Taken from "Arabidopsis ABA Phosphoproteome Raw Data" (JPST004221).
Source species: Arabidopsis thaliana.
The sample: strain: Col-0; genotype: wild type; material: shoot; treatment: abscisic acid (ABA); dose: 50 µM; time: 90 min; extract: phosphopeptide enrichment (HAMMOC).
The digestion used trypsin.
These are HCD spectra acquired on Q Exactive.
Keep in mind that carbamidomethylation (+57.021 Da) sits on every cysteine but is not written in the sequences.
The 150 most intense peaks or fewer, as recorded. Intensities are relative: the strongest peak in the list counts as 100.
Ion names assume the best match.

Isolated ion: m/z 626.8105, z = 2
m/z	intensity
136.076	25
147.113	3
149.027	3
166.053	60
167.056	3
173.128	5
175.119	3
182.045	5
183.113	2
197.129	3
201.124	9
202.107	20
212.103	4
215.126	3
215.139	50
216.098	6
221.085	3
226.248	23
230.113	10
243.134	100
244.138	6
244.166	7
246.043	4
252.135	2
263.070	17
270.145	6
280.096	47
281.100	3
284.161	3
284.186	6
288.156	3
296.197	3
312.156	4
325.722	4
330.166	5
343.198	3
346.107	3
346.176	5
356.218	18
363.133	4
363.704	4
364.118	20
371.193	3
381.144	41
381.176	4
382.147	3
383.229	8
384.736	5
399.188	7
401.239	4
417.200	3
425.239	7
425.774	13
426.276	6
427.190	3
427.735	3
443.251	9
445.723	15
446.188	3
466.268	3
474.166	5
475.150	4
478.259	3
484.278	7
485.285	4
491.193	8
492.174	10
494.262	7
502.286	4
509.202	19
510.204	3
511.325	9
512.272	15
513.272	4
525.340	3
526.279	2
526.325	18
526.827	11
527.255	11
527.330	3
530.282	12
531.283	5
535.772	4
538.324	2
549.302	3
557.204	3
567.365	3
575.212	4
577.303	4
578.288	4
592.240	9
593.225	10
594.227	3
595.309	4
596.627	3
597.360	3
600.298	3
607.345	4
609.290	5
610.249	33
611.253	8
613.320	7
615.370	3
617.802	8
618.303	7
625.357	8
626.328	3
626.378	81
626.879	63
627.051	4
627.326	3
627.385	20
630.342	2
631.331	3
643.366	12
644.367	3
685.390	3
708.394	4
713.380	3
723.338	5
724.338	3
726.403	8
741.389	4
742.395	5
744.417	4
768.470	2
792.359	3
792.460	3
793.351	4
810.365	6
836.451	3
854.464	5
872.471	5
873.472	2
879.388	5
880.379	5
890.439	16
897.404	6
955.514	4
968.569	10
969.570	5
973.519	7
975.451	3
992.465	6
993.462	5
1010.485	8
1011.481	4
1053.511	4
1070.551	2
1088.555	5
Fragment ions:
166.053,y1+
280.096,y2+
381.144,y3+
509.202,y4+
610.249,y5+
723.338,y6+
810.365,y7+
897.404,y8+
1010.485,y9+
243.134,b2+
356.218,b3+
443.251,b4+
530.282,b5+
643.366,b6+
744.417,b7+
872.471,b8+
973.519,b9+
216.098,y2-CH4SO+
263.070,y2-NH3+
363.133,y3-H2O+
364.118,y3-NH3+
491.193,y4-H2O+
492.174,y4-NH3+
592.240,y5-H2O+
593.225,y5-NH3+
792.359,y7-H2O+
879.388,y8-H2O+
880.379,y8-NH3+
992.465,y9-H2O+
425.239,b4-H2O+
512.272,b5-H2O+
726.403,b7-H2O+
854.464,b8-H2O+
955.514,b9-H2O+
215.139,a2+
502.286,a5+
615.370,a6+
617.802,precursor-H2O++
173.128,int. LS-CO
183.113,int. LS-H2O
201.124,int. LS
212.103,int. TQ-H2O
230.113,int. TQ
270.145,int. LSS-H2O
288.156,int. LSS
312.156,int. ELS-H2O
330.166,int. ELS
343.198,int. LTQ
401.239,int. LSSL
417.200,int. ELSS
167.056,y1+ isotope
244.138,b2+ isotope
281.100,y2+ isotope
382.147,y3+ isotope
510.204,y4+ isotope
513.272,b5-H2O+ isotope
531.283,b5+ isotope
594.227,y5-NH3+ isotope
611.253,y5+ isotope
618.303,precursor-H2O++ isotope
644.367,b6+ isotope
724.338,y6+ isotope
873.472,b8+ isotope
993.462,y9-H2O+ isotope
1011.481,y9+ isotope
Peptide: IELSSLTQTNM[Oxidation]
Estimated probability: 0.99
Modifications: oxidation on M11
Formula: C51H89N13O21S
Monoisotopic mass: 1251.6017 Da
Precursor error: +3.8 ppm
Matched intensity: 54%
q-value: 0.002
Peptide ends: one end was not made by the enzyme